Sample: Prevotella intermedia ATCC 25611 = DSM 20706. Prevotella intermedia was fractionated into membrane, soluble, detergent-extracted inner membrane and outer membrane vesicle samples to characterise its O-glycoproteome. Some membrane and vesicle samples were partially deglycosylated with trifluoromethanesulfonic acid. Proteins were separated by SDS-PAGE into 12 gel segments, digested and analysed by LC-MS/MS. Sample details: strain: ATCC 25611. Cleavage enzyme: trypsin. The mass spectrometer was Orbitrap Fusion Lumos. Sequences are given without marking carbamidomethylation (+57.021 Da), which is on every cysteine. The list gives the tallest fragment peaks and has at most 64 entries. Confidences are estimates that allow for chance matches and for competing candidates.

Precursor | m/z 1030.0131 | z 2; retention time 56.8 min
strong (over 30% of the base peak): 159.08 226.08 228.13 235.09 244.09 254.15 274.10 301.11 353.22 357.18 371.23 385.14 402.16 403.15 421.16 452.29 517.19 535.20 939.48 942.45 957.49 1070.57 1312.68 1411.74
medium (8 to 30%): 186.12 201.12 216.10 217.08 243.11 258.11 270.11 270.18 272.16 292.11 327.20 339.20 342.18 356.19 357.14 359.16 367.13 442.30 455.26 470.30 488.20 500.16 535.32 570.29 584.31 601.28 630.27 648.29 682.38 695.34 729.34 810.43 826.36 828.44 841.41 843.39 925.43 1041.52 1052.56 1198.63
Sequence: VGLTVTEQELQNVLNEGTD
Posterior probability: 99%
Other possibilities: none found
Modified residues: none; Chemical formula: C86H143N23O35; Theoretical neutral mass: 2058.0117 Da; Mass error: -0.0 ppm; Specificity: one end was not made by the enzyme; Residues whose order the peaks leave open: V1-L3, T6-Q8, T18-D19
Peak identities: {"y2": 235.09, "y3": 292.11, "y4": 421.16, "y5": 535.20, "y6": 648.29, "b3": 270.18, "b4": 371.23, "b5": 470.30, "b8": 828.44, "b9": 957.49, "b10": 1070.57, "b11": 1198.63, "b12": 1312.68, "b13": 1411.74, "y2-H2O": 217.08, "y3-H2O": 274.10, "y4-H2O": 403.15, "y5-H2O": 517.19, "y6-H2O": 630.27, "y7-H2O": 729.34, "y8-H2O": 843.39, "b4-H2O": 353.22, "b5-H2O": 452.29, "b7-H2O": 682.38, "b8-H2O": 810.43, "b9-H2O": 939.48, "b10-H2O": 1052.56, "a5": 442.30, "int. GT": 159.08, "int. TV": 201.12, "int. NE-CO": 216.10, "int. NE-H2O": 226.08, "int. LN": 228.13, "int. QN": 243.11, "int. NE": 244.09, "int. GLT-H2O": 254.15, "int. EQ": 258.11, "int. GLT": 272.16, "int. NEG": 301.11, "int. NVL": 327.20, "int. QNV": 342.18, "int. LQN": 356.19, "int. LNE": 357.18, "int. TEQ": 359.16, "int. NEGT": 402.16, "int. LQNV": 455.26, "int. TEQE": 488.20}